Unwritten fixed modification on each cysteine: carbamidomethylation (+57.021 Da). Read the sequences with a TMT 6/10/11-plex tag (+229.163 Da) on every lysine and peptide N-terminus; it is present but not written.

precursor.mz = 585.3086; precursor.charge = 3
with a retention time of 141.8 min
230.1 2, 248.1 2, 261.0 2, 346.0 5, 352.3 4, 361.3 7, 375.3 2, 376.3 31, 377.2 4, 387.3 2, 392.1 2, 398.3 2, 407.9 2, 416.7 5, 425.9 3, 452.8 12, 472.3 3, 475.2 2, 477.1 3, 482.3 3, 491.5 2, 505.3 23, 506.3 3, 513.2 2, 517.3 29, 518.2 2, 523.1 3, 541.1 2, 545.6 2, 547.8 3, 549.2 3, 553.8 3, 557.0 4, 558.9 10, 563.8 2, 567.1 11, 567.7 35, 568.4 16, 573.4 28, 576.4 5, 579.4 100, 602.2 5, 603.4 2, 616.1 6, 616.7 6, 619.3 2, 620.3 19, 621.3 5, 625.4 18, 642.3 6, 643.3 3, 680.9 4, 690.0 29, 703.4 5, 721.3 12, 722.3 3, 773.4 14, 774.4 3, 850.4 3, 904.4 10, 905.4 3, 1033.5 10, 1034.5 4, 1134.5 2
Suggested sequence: GLLEMMETDEK
Posterior probability: 99%
Formula: C69[13C]8H130N14[15N]2O25S2; Precursor mass error: -0.2 ppm; Cleavages seen: 7 of 10; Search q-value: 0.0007; Order not shown by the fragments: G1-E4
Assigned peaks:
230.1 2 "n/a", 248.1 2 "n/a", 261.0 2 "n/a", 346.0 5 "n/a", 352.3 4 "n/a", 361.3 7 "y4^2", 375.3 2 "n/a", 376.3 31 "y1", 377.2 4 "y1 isotope", 387.3 2 "n/a", 392.1 2 "n/a", 398.3 2 "n/a", 407.9 2 "n/a", 416.7 5 "n/a", 425.9 3 "y5^2", 452.8 12 "b6^2", 472.3 3 "n/a", 475.2 2 "n/a", 477.1 3 "n/a", 482.3 3 "n/a", 491.5 2 "n/a", 505.3 23 "y2", 506.3 3 "y2 isotope", 513.2 2 "n/a", 517.3 29 "b7^2", 518.2 2 "n/a", 523.1 3 "n/a", 541.1 2 "n/a", 545.6 2 "n/a", 547.8 3 "n/a", 549.2 3 "n/a", 553.8 3 "n/a", 557.0 4 "n/a", 558.9 10 "b8-H2O^2", 563.8 2 "n/a", 567.1 11 "n/a", 567.7 35 "b8^2", 568.4 16 "n/a", 573.4 28 "n/a", 576.4 5 "n/a", 579.4 100 "precursor-H2O^3", 602.2 5 "y3-H2O", 603.4 2 "n/a", 616.1 6 "n/a", 616.7 6 "n/a", 619.3 2 "n/a", 620.3 19 "y3", 621.3 5 "n/a", 625.4 18 "b9^2", 642.3 6 "b4", 643.3 3 "b4 isotope", 680.9 4 "n/a", 690.0 29 "b10^2", 703.4 5 "y4-H2O", 721.3 12 "y4", 722.3 3 "y4 isotope", 773.4 14 "b5", 774.4 3 "b5 isotope", 850.4 3 "y5", 904.4 10 "b6", 905.4 3 "b6 isotope", 1033.5 10 "b7", 1034.5 4 "b7 isotope", 1134.5 2 "b8"

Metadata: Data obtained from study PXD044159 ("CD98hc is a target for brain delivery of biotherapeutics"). The sample analysed here came from Homo sapiens. Digestion of the proteins employed trypsin. Fragmentation: CID; instrument: Orbitrap Fusion. Fragment masses are of low resolution, good to about 0.5 m/z.